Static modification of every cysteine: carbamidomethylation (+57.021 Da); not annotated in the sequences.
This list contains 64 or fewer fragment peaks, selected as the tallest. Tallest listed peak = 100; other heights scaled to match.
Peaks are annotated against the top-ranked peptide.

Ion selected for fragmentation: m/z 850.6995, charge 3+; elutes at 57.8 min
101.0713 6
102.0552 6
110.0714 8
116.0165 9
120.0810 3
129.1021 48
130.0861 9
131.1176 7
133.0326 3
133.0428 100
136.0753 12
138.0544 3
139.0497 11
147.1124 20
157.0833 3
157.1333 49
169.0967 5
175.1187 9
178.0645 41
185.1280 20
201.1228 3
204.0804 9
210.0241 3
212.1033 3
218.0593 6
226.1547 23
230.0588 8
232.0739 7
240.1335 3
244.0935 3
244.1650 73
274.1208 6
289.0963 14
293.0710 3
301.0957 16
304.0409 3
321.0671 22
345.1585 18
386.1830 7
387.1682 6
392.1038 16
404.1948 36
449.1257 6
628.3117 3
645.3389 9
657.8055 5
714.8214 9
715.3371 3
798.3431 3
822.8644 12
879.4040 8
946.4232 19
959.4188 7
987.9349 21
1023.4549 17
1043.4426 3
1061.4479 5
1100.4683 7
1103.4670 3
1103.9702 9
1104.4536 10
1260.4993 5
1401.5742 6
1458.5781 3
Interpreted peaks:
  101.0713 Imm-Q
  102.0552 Imm-E
  129.1021 y1-H2O
  130.0861 y1-NH3
  133.0428 Imm-C(cam)
  147.1124 y1
  157.1333 a2
  185.1280 b2
  201.1228 int LS
  204.0804 int CA-CO
  212.1033 int NP
  218.0593 int GC
  226.1547 y2-H2O
  232.0739 int CA
  244.0935 int EN
  244.1650 y2
  274.1208 int LC
  289.0963 int CAG
  293.0710 int CC-CO
  321.0671 int CC
  345.1585 b3
  386.1830 y3-H2O
  387.1682 y3-NH3
  392.1038 int CCA
  404.1948 y3
  449.1257 int CCAG
  628.3117 y5-NH3
  645.3389 y5
  657.8055 y11++
  714.8214 y12++
  822.8644 y14++
  879.4040 y15++
  946.4232 y8
  959.4188 y16++
  987.9349 y17++
  1023.4549 y18++
  1043.4426 y9-H2O
  1061.4479 y9
  1103.4670 y19++
ID: ALCCAGCLSENPRN[+0.9840]GEDQICPK, 99%
Mods: deamidation on N14; Formula: C100H164N32O38S4; Share of listed intensity explained: 77%; Backbone bonds with an ion: 15 of 21; Observed mass: 2549.077 Da; Residues the ladder does not order: A1-L2, S9-E10, P12-R13, G15-D17, Q18-I19

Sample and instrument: The sample material stems from Homo sapiens. Sample conditions: material: peripheral blood mononuclear cells; treatment: inflammatory stimulation; extract: cytoplasmic protein fraction; method: Q Exactive, shotgun LC-MS/MS. For digestion, trypsin was used. MS/MS fragmentation: HCD.